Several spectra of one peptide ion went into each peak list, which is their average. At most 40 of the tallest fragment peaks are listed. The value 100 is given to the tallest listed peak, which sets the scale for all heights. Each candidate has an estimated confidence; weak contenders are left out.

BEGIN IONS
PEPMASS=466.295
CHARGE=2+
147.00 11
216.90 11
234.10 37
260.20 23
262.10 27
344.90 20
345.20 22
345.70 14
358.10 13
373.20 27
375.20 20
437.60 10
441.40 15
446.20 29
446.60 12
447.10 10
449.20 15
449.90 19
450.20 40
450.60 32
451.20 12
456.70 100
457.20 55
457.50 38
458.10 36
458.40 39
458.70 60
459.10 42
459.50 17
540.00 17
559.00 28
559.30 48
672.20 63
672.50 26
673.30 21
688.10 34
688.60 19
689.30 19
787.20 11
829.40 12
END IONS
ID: SASVLTLIK (leaning, 70%)
Fragment annotation:
- y1 +K, 147.00
- y2 +I, 260.20
- y3 +L, 373.20
- b4, 345.20
- b6 +LT, 559.30
- b7 +L, 672.20
- prec-H2O^2, 457.20

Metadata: Species of origin: Escherichia coli. Fragmentation was carried out by CID. Fragment tolerance: 0.5 m/z.